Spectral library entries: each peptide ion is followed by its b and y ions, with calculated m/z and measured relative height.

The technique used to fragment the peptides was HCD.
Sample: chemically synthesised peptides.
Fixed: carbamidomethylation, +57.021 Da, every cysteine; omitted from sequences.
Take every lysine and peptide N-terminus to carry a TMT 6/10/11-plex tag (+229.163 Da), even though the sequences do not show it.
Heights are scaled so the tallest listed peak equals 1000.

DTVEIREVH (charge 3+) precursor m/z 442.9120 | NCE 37
156.077 ... 1000 y1
255.145 ... 130 y2
327.190 ... 230 y5^2+
345.197 ... 340 b1
384.188 ... 50 y3
446.245 ... 630 b2
472.274 ... 670 b6^2+
491.769 ... 30 y8^2+
536.795 ... 530 b7^2+
540.289 ... 120 y4
545.313 ... 380 b3
586.330 ... 100 b8^2+
653.373 ... 170 y5
674.356 ... 670 b4
782.416 ... 240 y6
787.440 ... 110 b5
881.484 ... 90 y7

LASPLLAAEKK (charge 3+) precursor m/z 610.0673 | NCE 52
343.254 ... 1000 b1
367.270 ... 80 y2^2+
376.276 ... 410 y1
414.291 ... 710 b2
431.792 ... 20 y3^2+
467.310 ... 30 y4^2+
501.323 ... 840 b3
502.829 ... 30 y5^2+
559.371 ... 30 y6^2+
598.376 ... 40 b4
664.439 ... 10 y8^2+
711.460 ... 260 b5
733.534 ... 70 y2
743.474 ... 10 y10^2+
824.544 ... 80 b6
862.576 ... 20 y3
895.581 ... 50 b7
933.613 ... 50 y4
966.619 ... 10 b8
1004.650 ... 50 y5
1117.734 ... 10 y6

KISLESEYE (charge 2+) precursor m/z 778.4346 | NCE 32
148.060 ... 50 y1
311.124 ... 190 y2
450.818 ... 100 b4^2+
515.339 ... 440 b5^2+
558.855 ... 310 b6^2+
587.428 ... 80 b1
623.376 ... 1000 b7^2+
700.512 ... 50 b2
704.908 ... 270 b8^2+
787.544 ... 40 b3
900.628 ... 40 b4
1029.671 ... 70 b5
1116.703 ... 40 b6
1245.745 ... 80 b7

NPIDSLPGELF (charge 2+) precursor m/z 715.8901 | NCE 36
166.086 ... 160 y1
279.170 ... 130 y2
344.213 ... 330 b1
441.266 ... 40 b2
554.350 ... 100 b3
562.287 ... 150 y5
669.377 ... 660 b4
756.409 ... 1000 b5
869.493 ... 710 b6
1023.567 ... 70 b8
1152.610 ... 150 b9

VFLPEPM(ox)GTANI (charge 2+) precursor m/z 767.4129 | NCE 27
246.145 ... 120 y2
317.182 ... 40 y3
329.239 ... 40 b1
475.251 ... 20 y5
476.307 ... 60 b2
589.391 ... 440 b3
686.444 ... 10 b4
719.339 ... 230 y7
815.486 ... 1000 b5
912.539 ... 10 b6
945.435 ... 40 y9
1059.575 ... 100 b7
1116.596 ... 30 b8
1217.644 ... 50 b9
1288.681 ... 70 b10

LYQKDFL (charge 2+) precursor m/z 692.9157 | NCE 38
343.254 ... 350 b1
496.321 ... 70 b4^2+
506.318 ... 150 b2
553.834 ... 1000 b5^2+
627.368 ... 130 b6^2+
634.376 ... 120 b3
751.455 ... 110 y4
879.514 ... 80 y5
1042.577 ... 210 y6

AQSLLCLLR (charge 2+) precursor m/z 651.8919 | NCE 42
175.119 ... 1000 y1
288.203 ... 90 y2
301.207 ... 360 b1
401.287 ... 100 y3
429.266 ... 250 b2
516.298 ... 450 b3
561.318 ... 80 y4
629.382 ... 740 b4
674.402 ... 90 y5
742.466 ... 560 b5
787.486 ... 60 y6
874.518 ... 300 y7
902.497 ... 410 b6
1002.576 ... 150 y8
1015.581 ... 100 b7

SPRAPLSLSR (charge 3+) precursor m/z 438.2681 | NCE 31
175.119 ... 580 y1
262.151 ... 70 y2
285.682 ... 1000 b3^2+
317.202 ... 300 b1
321.200 ... 210 b4^2+
336.706 ... 350 y6^2+
369.727 ... 20 b5^2+
372.224 ... 30 y7^2+
375.235 ... 100 y3
426.269 ... 110 b6^2+
462.267 ... 680 y4
469.785 ... 410 b7^2+
498.801 ... 210 y9^2+
526.327 ... 410 b8^2+
569.843 ... 510 b9^2+
575.351 ... 300 y5
672.404 ... 730 y6
743.441 ... 330 y7
938.562 ... 40 b7